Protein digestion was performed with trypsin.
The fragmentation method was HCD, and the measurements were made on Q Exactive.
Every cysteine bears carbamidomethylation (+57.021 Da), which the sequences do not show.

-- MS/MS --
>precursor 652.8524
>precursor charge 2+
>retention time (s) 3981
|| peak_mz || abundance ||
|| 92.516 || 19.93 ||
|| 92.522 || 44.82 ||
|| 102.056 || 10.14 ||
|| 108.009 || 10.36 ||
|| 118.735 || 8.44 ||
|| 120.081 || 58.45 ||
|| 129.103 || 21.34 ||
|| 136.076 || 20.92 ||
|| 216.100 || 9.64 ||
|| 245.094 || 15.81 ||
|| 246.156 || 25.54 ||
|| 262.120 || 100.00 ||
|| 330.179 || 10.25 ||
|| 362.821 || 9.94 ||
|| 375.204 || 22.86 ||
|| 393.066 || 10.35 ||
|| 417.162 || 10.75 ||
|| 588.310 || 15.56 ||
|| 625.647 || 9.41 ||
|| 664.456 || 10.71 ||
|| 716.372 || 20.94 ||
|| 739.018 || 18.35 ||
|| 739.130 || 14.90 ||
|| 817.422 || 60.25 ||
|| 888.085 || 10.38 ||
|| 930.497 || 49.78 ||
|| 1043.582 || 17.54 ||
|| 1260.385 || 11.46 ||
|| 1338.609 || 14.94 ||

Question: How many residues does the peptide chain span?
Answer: Length: 11 residues.

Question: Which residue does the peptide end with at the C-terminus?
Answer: Arginine [R].

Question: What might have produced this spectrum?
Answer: FNIITQQVDAR 99%

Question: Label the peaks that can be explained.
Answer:
246.16 y2
588.31 y5
716.37 y6
817.42 y7
930.50 y8
1043.58 y9
262.12 b2
375.20 b3
245.09 b2-NH3
120.08 Imm-F

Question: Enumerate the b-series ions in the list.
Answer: b2 and b3.

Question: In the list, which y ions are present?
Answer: y2, y5, y6, y7, y8 and y9.

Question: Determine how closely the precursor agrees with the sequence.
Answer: m/z calculated: 652.8515. Resulting error: +1.4 ppm.